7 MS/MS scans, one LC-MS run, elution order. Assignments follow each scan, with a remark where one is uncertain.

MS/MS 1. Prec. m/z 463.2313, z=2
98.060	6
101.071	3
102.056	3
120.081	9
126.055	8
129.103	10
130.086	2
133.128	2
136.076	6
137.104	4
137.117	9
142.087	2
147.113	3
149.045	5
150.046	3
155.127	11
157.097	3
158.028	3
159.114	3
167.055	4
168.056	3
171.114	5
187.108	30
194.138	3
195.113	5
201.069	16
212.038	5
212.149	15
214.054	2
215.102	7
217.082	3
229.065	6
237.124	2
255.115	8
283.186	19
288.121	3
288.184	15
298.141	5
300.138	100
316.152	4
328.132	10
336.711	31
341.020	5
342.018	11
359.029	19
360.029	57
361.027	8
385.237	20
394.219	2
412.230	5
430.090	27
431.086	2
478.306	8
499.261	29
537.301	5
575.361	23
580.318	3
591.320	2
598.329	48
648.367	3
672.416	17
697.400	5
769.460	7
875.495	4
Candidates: {"C[+125.0477]VVSEAGK[+8.0142]": "90%"}
Fragment annotation:
E immonium	102.056
y_1-H2O	137.117
y_1	155.127
y_2-H2O	194.138
a_1	201.069
y_2	212.149
y_3	283.186
internal-SEA	288.121
internal-VSE-H2O	298.141
a_2	300.138
internal-VSE	316.152
b_2	328.132
y_4-H2O	394.219
y_4	412.230
y_5	499.261
y_6-H2O	580.318
y_6	598.329
y_7	697.400

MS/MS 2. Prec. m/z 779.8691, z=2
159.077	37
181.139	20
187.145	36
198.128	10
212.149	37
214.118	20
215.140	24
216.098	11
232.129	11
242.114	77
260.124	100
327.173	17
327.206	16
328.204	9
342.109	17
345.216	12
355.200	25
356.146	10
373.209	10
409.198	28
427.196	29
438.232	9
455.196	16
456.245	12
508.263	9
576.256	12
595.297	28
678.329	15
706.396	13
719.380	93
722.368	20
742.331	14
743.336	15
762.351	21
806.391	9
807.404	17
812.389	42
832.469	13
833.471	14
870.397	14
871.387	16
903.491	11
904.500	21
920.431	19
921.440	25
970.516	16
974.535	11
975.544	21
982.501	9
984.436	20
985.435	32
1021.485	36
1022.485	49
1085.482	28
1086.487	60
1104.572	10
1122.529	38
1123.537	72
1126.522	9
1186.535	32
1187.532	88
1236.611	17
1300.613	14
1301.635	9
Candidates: {"TGTLTTNQM[+15.9949]SVC[+125.0477]R[+6.0201]": "90%"}
Fragment annotation:
b_2	159.077
y_1	181.139
a_3	232.129
b_3-H2O	242.114
b_3	260.124
a_4	345.216
b_4-H2O	355.200
b_4	373.209
y_2	409.198
b_5-H2O	456.245
y_3	508.263
y_4	595.297
y_5	742.331
y_6-CH4SO	806.391
y_6	870.397
y_7-CH4SO	920.431
y_7	984.436
y_8-CH4SO	1021.485
y_8	1085.482
y_9-CH4SO	1122.529
y_9	1186.535

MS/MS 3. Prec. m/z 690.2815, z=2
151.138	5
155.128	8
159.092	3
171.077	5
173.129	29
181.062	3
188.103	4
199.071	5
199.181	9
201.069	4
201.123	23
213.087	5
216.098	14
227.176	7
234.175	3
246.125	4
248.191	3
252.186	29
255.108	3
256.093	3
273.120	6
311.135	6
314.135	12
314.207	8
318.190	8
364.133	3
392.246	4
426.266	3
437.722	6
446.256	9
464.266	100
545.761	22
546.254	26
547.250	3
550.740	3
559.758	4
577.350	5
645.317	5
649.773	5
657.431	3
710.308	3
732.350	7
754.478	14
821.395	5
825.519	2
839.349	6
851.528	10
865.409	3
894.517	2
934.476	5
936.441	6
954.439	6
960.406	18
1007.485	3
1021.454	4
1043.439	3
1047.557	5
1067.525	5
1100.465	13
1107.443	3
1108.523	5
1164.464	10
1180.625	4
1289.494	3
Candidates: {"TNGM[+15.9949]C[+125.0477]SVC[+125.0477]YK[+8.0142]": "90%"}
Fragment annotation:
y_1	155.128
a_2	188.103
b_2-NH3	199.071
b_2	216.098
b_3-H2O	255.108
b_3-NH3	256.093
b_3	273.120
y_2	318.190
y_3	546.254
y_4	645.317
y_5	732.350
y_6	960.406
y_7-CH4SO	1043.439
y_8-CH4SO	1100.465
y_7	1107.443
y_8	1164.464

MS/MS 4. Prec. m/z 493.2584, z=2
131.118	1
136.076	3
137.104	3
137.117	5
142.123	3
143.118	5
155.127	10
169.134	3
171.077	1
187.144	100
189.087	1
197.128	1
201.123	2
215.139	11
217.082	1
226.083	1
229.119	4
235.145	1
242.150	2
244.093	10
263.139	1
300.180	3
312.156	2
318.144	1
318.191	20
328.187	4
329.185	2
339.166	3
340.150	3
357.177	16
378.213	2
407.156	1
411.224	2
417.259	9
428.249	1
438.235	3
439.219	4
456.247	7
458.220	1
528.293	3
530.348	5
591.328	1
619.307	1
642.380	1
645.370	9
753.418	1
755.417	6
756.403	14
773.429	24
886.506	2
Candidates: not identified

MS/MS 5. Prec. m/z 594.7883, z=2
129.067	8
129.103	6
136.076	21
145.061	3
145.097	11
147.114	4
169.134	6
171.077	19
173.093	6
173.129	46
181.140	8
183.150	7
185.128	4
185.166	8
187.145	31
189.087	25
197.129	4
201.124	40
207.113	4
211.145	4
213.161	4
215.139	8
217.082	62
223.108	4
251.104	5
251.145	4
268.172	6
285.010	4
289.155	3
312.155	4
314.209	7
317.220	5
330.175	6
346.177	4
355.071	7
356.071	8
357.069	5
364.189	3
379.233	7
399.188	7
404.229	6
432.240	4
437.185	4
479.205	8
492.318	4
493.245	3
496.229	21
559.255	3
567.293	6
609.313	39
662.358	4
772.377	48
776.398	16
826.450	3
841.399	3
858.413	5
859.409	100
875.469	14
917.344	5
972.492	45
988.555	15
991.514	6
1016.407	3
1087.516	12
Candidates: {"TDLSYLC[+125.0477]SR[+6.0201]": "90%"}
Fragment annotation:
Y immonium	136.076
internal-LS-CO	173.129
y_1	181.140
a_2	189.087
internal-LS	201.124
b_2	217.082
internal-SY-CO	223.108
internal-SY	251.104
y_2-NH3	251.145
y_2	268.172
b_3-H2O	312.155
internal-LSY-H2O	346.177
internal-LSY	364.189
b_4-H2O	399.188
y_3-NH3	479.205
y_3	496.229
y_4	609.313
y_5	772.377
y_6-H2O	841.399
y_6	859.409
y_7	972.492
y_8	1087.516

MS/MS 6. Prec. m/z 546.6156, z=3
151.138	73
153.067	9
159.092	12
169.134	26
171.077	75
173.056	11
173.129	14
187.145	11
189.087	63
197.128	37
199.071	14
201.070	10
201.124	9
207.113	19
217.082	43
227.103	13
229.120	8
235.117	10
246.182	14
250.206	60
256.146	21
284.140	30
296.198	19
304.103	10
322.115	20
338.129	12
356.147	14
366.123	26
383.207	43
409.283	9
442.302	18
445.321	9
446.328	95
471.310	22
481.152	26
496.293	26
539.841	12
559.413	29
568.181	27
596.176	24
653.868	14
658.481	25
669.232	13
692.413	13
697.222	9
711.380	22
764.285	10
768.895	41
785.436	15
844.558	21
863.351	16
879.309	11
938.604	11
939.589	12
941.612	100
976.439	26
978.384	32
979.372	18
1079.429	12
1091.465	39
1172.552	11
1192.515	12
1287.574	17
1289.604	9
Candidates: {"TDDC[+125.0477]HPWVLPVVK[+4.0251]": "90%"}
Fragment annotation:
y_1	151.138
W immonium	159.092
internal-PV-CO	169.134
a_2	189.087
internal-PV	197.128
b_2-H2O	199.071
b_2	217.082
internal-HP	235.117
y_2	250.206
internal-PW-CO	256.146
internal-PW	284.140
internal-PVV	296.198
internal-C[+125.0477]H-CO	338.129
internal-C[+125.0477]H	366.123
internal-PWV	383.207
internal-VLPV	409.283
y_4	446.328
y_8^2	471.310
internal-DC[+125.0477]H	481.152
internal-PWVL	496.293
y_9^2	539.841
y_5	559.413
internal-DDC[+125.0477]H	596.176
y_10^2	653.868
y_6	658.481
a_5	669.232
internal-PWVLPV	692.413
b_5	697.222
y_11^2	711.380
y_12^2	768.895
y_7	844.558
y_8	941.612
b_8	1079.429
b_9	1192.515

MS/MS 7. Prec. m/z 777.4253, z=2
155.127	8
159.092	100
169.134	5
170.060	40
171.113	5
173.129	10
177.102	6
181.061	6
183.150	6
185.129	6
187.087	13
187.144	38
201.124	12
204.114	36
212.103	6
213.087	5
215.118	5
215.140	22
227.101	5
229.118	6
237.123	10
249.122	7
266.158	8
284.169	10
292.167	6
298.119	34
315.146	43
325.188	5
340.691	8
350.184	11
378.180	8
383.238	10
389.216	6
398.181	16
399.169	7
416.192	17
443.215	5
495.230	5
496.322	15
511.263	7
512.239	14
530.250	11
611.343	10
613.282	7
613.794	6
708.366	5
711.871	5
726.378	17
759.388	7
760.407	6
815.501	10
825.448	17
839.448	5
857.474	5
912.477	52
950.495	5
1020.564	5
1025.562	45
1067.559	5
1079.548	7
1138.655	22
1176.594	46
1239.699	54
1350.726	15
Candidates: {"WQTLLSVDDLVEK(+8.01)": "90%"}
Precursor error: +8.5 ppm
Fragment annotation:
y_1	155.127
W immonium	159.092
internal-LS-CO	173.129
internal-TL-CO	187.144
internal-LS	201.124
internal-TL	215.140
internal-DL	229.118
y_2-H2O	266.158
y_2	284.169
b_2-NH3	298.119
b_2	315.146
y_3	383.238
b_3-H2O	398.181
b_3-NH3	399.169
b_3	416.192
internal-VDDL	443.215
y_4	496.322
b_4-H2O	511.263
y_5	611.343
y_6-H2O	708.366
y_6	726.378
y_7	825.448
y_8	912.477
y_9	1025.562
y_10	1138.655
y_11	1239.699
y_12-NH3	1350.726

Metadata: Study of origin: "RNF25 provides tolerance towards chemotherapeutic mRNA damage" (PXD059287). In terms of species, the sample is from Homo sapiens. The study asks how cells tolerate RNA damage caused by the chemotherapeutic nucleoside analogue azacytidine, and identifies RNF25 as a resistance factor and GCN1/GCN2 as mediators of the integrated stress response. Triple-SILAC-labelled HAP1 cells of different genotypes (control AAVS, RNF25, GCN1 or GCN2 knockout) were treated with cytidine or azacytidine for 4 hours. Labels were pooled, and ubiquitylome (diGly) and phosphoproteome enrichments were analysed. The sample: strain: HAP1; material: cells; dose: 5 µM; time: 4 hours; extract: diGly (ubiquitin remnant) peptide enrichment. The digest was prepared with trypsin. MS2 spectra: HCD, acquired on Q Exactive Plus.